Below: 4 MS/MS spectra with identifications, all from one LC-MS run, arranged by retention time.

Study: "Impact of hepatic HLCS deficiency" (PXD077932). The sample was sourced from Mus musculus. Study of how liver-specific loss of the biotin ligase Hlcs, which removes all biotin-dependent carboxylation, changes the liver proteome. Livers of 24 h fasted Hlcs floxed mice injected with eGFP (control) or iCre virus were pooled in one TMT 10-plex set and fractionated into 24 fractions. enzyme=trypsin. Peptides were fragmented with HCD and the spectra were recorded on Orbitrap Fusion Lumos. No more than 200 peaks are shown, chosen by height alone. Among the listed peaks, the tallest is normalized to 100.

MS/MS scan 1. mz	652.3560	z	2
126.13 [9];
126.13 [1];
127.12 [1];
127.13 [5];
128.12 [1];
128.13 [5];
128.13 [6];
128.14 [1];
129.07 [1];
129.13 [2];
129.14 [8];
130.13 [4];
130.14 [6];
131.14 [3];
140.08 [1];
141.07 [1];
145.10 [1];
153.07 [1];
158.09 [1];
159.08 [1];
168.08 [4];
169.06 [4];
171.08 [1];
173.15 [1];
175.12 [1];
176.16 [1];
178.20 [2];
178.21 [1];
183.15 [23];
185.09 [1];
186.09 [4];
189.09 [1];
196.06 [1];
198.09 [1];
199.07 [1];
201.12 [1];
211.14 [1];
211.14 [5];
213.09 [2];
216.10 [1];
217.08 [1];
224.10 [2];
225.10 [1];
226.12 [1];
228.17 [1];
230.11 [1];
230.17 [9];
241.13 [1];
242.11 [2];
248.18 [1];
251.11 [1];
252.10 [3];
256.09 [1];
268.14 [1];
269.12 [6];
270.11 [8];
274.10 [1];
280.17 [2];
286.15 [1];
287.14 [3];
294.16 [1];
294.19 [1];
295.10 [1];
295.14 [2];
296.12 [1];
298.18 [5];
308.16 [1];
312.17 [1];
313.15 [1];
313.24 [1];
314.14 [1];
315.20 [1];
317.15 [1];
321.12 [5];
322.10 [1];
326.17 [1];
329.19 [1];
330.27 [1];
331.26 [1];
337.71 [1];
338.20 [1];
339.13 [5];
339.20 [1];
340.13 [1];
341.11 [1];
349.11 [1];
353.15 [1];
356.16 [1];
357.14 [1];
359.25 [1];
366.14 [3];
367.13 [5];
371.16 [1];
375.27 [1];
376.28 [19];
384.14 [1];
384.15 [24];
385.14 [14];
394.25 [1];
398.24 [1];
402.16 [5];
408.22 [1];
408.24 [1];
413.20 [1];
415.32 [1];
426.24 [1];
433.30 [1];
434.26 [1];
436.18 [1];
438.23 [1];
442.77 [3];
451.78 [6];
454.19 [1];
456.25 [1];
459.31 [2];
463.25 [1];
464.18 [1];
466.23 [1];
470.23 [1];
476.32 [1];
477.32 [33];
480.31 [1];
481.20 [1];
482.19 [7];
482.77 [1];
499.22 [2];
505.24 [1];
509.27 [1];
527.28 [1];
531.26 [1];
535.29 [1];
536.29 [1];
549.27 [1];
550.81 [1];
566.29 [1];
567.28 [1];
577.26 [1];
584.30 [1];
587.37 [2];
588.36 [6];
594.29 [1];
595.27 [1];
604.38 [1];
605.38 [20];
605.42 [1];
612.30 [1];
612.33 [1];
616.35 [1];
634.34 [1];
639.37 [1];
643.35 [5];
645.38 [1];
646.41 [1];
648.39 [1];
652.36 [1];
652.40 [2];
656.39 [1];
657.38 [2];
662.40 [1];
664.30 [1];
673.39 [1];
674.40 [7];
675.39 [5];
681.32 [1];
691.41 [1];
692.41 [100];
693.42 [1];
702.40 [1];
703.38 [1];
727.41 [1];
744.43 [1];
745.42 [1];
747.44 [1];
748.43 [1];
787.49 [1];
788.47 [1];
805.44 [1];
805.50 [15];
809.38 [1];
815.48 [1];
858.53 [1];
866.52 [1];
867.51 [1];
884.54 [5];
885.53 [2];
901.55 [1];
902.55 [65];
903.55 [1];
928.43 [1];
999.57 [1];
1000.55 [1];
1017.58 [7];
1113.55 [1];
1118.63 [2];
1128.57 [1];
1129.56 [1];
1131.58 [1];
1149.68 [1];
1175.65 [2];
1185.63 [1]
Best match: QGTDPISQTK[+229.1629]
Match probability: 99%
Protein match: Kinesin light chain 4 (Klc4, Q9DBS5)
Stretches of unproven order: none
Ions assigned:
ion	m/z
reporter ion	126.13
reporter ion	126.13
reporter ion	127.12
reporter ion	127.13
reporter ion	128.12
reporter ion	128.13
reporter ion	128.13
reporter ion	128.14
reporter ion	129.13
reporter ion	129.14
reporter ion	130.13
reporter ion	130.14
reporter ion	131.14
internal-GT-18	141.07
a2	158.09
internal-GT	159.08
b2-18	168.08
b2-17	169.06
internal-PI-28	183.15
internal-DP-28	185.09
b2	186.09
internal-TD-28	189.09
internal-SQ-18	198.09
internal-TD-18	199.07
internal-IS	201.12
internal-PI	211.14
internal-DP	213.09
internal-SQ	216.10
internal-TD	217.08
internal-QT	230.11
intact tag	230.17
internal-GTD-18	256.09
b3-18	269.12
b3-17	270.11
internal-GTD	274.10
internal-PIS-18	280.17
b3	287.14
internal-TDP-18	296.12
internal-PIS	298.18
internal-TDP	314.14
internal-SQT	317.15
internal-DPI	326.17
y1-17	359.25
internal-GTDP	371.16
y1	376.28
b4-18	384.15
b4-17	385.14
y5-18^2	394.25
b4	402.16
internal-DPIS	413.20
internal-PISQ	426.24
y6-18^2	442.77
y6^2	451.78
y2-18	459.31
y2	477.32
b5-18	481.20
b5-17	482.19
b5	499.22
internal-PISQT	527.28
y8-18^2	550.81
a6	584.30
y3-18	587.37
y3-17	588.36
b6-18	594.29
b6-17	595.27
y3	605.38
b6	612.30
precursor-18^2	643.35
precursor^2	652.36
y4-18	674.40
y4-17	675.39
b7-18	681.32
y4	692.41
y4 isotope	693.42
y5-18	787.49
y5-17	788.47
y5	805.50
b8-18	809.38
y6-18	884.54
y6-17	885.53
y6	902.55
y6 isotope	903.55
b9	928.43
y7-18	999.57
y7-17	1000.55
y7	1017.58
y8	1118.63
y9	1175.65

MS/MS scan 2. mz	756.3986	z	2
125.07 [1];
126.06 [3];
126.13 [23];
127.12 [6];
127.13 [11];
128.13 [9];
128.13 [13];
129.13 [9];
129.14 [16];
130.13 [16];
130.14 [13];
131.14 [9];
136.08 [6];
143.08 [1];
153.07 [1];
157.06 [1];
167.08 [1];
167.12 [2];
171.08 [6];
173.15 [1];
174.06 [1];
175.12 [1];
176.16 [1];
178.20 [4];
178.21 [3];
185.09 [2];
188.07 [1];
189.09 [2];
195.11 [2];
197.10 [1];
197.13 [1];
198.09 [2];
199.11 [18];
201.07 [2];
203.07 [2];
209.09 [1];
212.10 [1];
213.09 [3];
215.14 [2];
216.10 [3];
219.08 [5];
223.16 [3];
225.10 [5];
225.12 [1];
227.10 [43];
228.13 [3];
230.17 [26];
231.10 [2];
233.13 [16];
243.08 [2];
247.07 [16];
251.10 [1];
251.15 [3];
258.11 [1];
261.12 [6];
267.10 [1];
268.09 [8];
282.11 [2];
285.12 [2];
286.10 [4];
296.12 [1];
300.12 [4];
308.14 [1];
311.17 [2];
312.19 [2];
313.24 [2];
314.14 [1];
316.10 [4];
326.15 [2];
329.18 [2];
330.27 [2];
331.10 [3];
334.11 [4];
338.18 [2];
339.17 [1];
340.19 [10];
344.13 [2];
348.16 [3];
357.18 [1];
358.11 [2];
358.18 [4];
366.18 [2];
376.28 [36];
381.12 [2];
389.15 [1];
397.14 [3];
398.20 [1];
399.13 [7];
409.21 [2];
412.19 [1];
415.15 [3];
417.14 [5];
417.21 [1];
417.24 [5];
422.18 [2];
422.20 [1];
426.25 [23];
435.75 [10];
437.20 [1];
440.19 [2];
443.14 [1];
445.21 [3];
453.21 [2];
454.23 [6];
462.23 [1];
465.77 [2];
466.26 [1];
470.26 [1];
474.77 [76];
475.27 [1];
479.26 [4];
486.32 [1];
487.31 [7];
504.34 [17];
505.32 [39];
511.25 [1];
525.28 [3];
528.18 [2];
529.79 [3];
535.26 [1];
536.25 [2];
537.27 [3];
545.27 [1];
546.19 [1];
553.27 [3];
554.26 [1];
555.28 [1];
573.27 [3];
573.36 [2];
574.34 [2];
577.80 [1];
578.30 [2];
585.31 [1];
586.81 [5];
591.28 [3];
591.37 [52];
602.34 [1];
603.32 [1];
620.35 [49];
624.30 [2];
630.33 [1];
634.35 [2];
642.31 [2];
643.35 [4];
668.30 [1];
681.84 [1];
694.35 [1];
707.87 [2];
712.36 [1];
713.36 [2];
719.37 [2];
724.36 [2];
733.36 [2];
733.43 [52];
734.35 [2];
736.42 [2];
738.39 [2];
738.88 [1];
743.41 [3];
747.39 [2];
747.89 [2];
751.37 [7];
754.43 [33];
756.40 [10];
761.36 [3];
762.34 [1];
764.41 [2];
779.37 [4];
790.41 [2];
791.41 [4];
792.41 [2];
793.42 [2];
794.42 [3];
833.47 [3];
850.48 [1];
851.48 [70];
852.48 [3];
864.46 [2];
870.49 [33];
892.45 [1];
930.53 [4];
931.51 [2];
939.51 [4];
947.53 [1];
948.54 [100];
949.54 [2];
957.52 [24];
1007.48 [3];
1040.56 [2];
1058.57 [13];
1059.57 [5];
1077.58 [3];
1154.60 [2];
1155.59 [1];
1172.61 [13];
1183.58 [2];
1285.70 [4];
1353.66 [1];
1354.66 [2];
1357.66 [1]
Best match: PEINTSHLDEK[+229.1629]
Match probability: 99%
Protein match: Isopentenyl-diphosphate Delta-isomerase 1 (Idi1, P58044)
Stretches of unproven order: none
Ions assigned:
ion	m/z
reporter ion	126.13
reporter ion	127.12
reporter ion	127.13
reporter ion	128.13
reporter ion	128.13
reporter ion	129.13
reporter ion	129.14
reporter ion	130.13
reporter ion	130.14
reporter ion	131.14
a2	199.11
b2-18	209.09
b2	227.10
intact tag	230.17
internal-TSH-18	308.14
internal-INT-18	311.17
a3	312.19
internal-TSH	326.15
internal-INT	329.18
internal-SHL	338.18
internal-EIN-18	339.17
b3	340.19
internal-EIN	357.18
internal-HLD	366.18
y1	376.28
y5^2	435.75
b4-17	437.20
internal-NTSH	440.19
internal-SHLD	453.21
b4	454.23
y6-18^2	470.26
y6^2	479.26
y2-18	487.31
y2	505.32
y7^2	529.79
b5-18	537.27
b5	555.28
y8-18^2	577.80
y8-17^2	578.30
y8^2	586.81
y3-18	602.34
y3-17	603.32
y3	620.35
b6-18	624.30
y9-18^2	634.35
b6	642.31
y9^2	643.35
y10^2	707.87
y4	733.43
precursor-18^2	747.39
precursor-18^2 isotope	747.89
a7	751.37
precursor^2	756.40
b7-18	761.36
b7-17	762.34
b7	779.37
a8	864.46
y5	870.49
b8	892.45
y6-18	939.51
y6	957.52
b9	1007.48
y7-18	1040.56
y7	1058.57
y7 isotope	1059.57
y8-18	1154.60
y8-17	1155.59
y8	1172.61
y9	1285.70

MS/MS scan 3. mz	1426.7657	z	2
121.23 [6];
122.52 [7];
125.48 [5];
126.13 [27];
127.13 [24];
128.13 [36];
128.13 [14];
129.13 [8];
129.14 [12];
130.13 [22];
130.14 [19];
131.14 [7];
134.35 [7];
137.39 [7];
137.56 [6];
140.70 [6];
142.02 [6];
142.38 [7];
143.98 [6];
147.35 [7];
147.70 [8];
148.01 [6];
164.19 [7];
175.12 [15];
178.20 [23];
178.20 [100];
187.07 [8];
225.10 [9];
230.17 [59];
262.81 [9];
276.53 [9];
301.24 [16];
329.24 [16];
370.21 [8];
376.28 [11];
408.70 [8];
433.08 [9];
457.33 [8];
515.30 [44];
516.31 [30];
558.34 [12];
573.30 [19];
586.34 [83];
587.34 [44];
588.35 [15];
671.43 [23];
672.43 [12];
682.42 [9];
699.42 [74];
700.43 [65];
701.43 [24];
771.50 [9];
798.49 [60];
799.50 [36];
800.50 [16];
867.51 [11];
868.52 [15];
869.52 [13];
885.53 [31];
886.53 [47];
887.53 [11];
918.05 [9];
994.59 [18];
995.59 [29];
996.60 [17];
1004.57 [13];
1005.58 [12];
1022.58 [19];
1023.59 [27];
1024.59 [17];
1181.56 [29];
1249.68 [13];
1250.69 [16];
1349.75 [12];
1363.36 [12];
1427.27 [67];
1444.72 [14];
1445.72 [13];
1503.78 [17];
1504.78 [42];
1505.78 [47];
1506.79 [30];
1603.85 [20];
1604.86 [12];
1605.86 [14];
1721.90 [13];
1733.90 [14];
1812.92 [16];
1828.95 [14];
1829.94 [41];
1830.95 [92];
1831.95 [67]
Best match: [+229.1629]-VGEALVSHPEVPLISFTGSQPTAER isolated at M+2
Match probability: 85%
Other contenders: [+229.1629]-VGEALVSHPEVPLISFTGSQ[+0.9840]PTAER isolated at M+1, 5%
The 1 Da shift has two readings: isotope or deamidation.
Protein match: 2-aminomuconic semialdehyde dehydrogenase (Aldh8a1, Q8BH00)
Stretches of unproven order: G2-E3, P9-V11, P12-Q20, P21-E24
Ions assigned under the best match:
ion	m/z
reporter ion	126.13
reporter ion	127.13
reporter ion	128.13
reporter ion	128.13
reporter ion	129.13
reporter ion	129.14
reporter ion	130.13
reporter ion	130.14
reporter ion	131.14
y1	175.12
intact tag	230.17
a1	301.24
b1	329.24
b3	515.30
b3 isotope	516.31
a4	558.34
y5	573.30
b4	586.34
b4 isotope	587.34
b4 2nd isotope	588.35
a5	671.43
a5 isotope	672.43
b5	699.42
b5 isotope	700.43
b5 2nd isotope	701.43
b6	798.49
b6 isotope	799.50
b6 2nd isotope	800.50
b7-18	867.51
b7-18 isotope	868.52
b7-18 2nd isotope	869.52
b7	885.53
b7 isotope	886.53
b7 2nd isotope	887.53
a8	994.59
a8 isotope	995.59
a8 2nd isotope	996.60
b8-18	1004.57
b8-18 isotope	1005.58
b8	1022.58
b8 isotope	1023.59
b8 2nd isotope	1024.59
y14	1503.78
y14 isotope	1504.78
y14 2nd isotope	1505.78
y14 3rd isotope	1506.79
y17	1828.95
y17 isotope	1829.94
y17 2nd isotope	1830.95
y17 3rd isotope	1831.95

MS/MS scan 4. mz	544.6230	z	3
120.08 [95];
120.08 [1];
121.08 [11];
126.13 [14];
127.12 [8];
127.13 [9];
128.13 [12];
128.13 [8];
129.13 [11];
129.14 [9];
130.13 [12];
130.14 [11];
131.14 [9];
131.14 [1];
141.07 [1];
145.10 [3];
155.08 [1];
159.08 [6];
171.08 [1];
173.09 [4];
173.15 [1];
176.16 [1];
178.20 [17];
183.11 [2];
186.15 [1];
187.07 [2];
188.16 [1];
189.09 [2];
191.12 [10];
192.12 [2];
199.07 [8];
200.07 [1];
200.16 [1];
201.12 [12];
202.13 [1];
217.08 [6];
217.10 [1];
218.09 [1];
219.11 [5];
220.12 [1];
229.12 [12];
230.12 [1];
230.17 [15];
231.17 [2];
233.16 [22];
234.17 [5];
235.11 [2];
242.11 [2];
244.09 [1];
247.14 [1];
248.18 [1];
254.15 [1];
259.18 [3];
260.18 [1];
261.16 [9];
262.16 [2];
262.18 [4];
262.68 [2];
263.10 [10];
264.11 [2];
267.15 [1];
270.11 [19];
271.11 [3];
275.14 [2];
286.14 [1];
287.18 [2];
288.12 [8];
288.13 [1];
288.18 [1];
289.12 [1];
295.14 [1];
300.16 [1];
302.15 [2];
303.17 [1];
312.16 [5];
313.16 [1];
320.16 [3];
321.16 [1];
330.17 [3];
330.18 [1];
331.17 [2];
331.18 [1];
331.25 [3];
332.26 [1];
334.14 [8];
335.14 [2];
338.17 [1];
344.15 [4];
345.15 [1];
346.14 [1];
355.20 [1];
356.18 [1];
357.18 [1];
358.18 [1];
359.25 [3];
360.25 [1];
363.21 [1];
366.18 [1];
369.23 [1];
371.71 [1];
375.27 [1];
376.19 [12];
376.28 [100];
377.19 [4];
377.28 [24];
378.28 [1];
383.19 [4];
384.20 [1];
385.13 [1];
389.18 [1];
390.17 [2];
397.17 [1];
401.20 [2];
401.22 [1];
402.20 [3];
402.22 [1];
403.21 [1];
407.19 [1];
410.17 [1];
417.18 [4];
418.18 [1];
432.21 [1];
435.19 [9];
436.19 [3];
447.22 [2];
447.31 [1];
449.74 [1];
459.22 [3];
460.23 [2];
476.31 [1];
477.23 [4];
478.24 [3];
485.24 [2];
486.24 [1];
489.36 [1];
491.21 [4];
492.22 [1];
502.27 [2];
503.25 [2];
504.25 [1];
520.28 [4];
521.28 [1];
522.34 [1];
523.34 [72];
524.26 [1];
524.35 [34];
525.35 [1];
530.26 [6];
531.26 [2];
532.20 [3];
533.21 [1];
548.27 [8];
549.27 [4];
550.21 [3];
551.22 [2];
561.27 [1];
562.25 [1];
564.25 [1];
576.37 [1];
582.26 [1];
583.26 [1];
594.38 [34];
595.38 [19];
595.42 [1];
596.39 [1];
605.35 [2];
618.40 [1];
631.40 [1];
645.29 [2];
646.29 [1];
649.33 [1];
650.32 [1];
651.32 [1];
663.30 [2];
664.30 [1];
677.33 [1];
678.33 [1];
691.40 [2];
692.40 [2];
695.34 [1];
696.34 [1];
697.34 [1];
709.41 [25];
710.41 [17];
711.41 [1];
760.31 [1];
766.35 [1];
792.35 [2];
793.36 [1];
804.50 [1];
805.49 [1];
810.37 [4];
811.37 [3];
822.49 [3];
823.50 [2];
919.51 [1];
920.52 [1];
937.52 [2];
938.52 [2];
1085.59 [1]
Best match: FLDTAFDLDAFK[+229.1629]
Match probability: 99%
Protein match: 2-oxoglutarate dehydrogenase complex component E1 (Ogdh, Q60597)
Stretches of unproven order: F1-L2
Ions assigned:
ion	m/z
immonium F	120.08
immonium F isotope	121.08
reporter ion	126.13
reporter ion	127.12
reporter ion	127.13
reporter ion	128.13
reporter ion	128.13
reporter ion	129.13
reporter ion	129.14
reporter ion	130.13
reporter ion	130.14
reporter ion	131.14
reporter ion	131.14
internal-TA-28	145.10
internal-TA-18	155.08
internal-DA-28	159.08
internal-TA	173.09
internal-DA	187.07
internal-DT-28	189.09
internal-AF-28	191.12
internal-AF-28 isotope	192.12
internal-DT-18	199.07
internal-DT-18 isotope	200.07
internal-LD-28	201.12
internal-LD-28 isotope	202.13
internal-DT	217.08
internal-DT isotope	218.09
internal-AF	219.11
internal-AF isotope	220.12
internal-LD	229.12
internal-LD isotope	230.12
intact tag	230.17
intact tag isotope	231.17
a2	233.16
a2 isotope	234.17
internal-FD-28	235.11
b2	261.16
b2 isotope	262.16
y2^2	262.18
y2^2 isotope	262.68
internal-FD	263.10
internal-FD isotope	264.11
internal-DTA-18	270.11
internal-DTA-18 isotope	271.11
internal-DTA	288.12
internal-DTA isotope	289.12
internal-LDA	300.16
internal-TAF-18	302.15
internal-LDT-18	312.16
internal-LDT-18 isotope	313.16
internal-TAF	320.16
internal-TAF isotope	321.16
internal-LDT	330.17
internal-LDT isotope	331.17
internal-AFD	334.14
internal-AFD isotope	335.14
internal-DLD	344.15
internal-DLD isotope	345.15
y1-17	359.25
y1-17 isotope	360.25
b3	376.19
y1	376.28
b3 isotope	377.19
y1 isotope	377.28
y1 2nd isotope	378.28
internal-LDTA	401.20
internal-DTAF	435.19
internal-DTAF isotope	436.19
internal-AFDL	447.22
b4-18	459.22
b4-18 isotope	460.23
b4	477.23
b4 isotope	478.24
internal-FDLD	491.21
internal-FDLD isotope	492.22
a5	520.28
a5 isotope	521.28
y2	523.34
y2 isotope	524.35
y2 2nd isotope	525.35
b5-18	530.26
b5-18 isotope	531.26
b5	548.27
b5 isotope	549.27
y3-18	576.37
y3	594.38
y3 isotope	595.38
y3 2nd isotope	596.39
b6-18	677.33
y4-18	691.40
y4-18 isotope	692.40
b6	695.34
y4	709.41
y4 isotope	710.41
y4 2nd isotope	711.41
b7-18	792.35
b7-18 isotope	793.36
b7	810.37
b7 isotope	811.37
y5	822.49
y5 isotope	823.50
y6-18	919.51
y6-18 isotope	920.52
y6	937.52
y6 isotope	938.52